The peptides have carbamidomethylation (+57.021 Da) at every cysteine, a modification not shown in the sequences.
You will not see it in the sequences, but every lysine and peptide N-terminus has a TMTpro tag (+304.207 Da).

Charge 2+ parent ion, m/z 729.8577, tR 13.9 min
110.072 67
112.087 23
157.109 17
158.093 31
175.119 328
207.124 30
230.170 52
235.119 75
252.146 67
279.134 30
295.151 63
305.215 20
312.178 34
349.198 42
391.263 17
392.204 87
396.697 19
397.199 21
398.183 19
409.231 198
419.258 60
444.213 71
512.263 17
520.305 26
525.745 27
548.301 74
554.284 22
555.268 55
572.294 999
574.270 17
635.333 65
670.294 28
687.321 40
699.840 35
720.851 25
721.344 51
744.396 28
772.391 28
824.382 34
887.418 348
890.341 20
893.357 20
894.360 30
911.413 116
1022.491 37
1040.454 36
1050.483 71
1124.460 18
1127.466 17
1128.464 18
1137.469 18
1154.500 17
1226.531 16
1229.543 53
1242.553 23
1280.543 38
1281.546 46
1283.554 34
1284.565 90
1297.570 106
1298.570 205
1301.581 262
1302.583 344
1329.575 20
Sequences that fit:
* NESHDYPHR (almost certain, 99%)
Modifications: only the fixed ones | Molecular formula: C56[13C]7H92N18[15N]2O20 | Theoretical neutral mass: 1457.6972 Da | Precursor error: +2.5 ppm | Intensity explained: 66% | Bonds covered: 8 of 8 | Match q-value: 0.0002 | Protein match: Tyrosine-protein phosphatase non-receptor type 2 (PTPN2, P17706) | Position in protein: 27-35 | Measured neutral mass: 1457.701 Da
Fragment matches: 175.119 = y_1 +R, 312.178 = y_2 +H, 409.231 = y_3 +P, 572.294 = y_4 +Y, 687.321 = y_5 +D, 824.382 = y_6 +H, 911.413 = y_7 +S, 1040.454 = y_8 +E, 419.258 = b_1 +N, 548.301 = b_2 +E, 635.333 = b_3 +S, 772.391 = b_4 +H, 887.418 = b_5 +D, 444.213 = b_5^2, 1050.483 = b_6 +Y, 525.745 = b_6^2, 574.270 = b_7^2 +P, 157.109 = y_1-H2O, 158.093 = y_1-NH3, 295.151 = y_2-NH3, 392.204 = y_3-NH3, 554.284 = y_4-H2O, 555.268 = y_4-NH3, 670.294 = y_5-NH3, 391.263 = a_1, 520.305 = a_2, 744.396 = a_4, 1022.491 = a_6, 720.851 = precursor-H2O^2, 721.344 = precursor-NH3^2, 207.124 = internal PH-CO, 235.119 = internal PH, 398.183 = internal YPH, 110.072 = imm(H), 112.087 = imm(R-NH3), 305.215 = cleaved tag

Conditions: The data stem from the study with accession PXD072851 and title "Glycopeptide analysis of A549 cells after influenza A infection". Sample details: organism: Homo sapiens; influenza A virus; strain: A549; material: cells; fraction: F13. The proteins underwent trypsin digestion. Acquired with HCD fragmentation.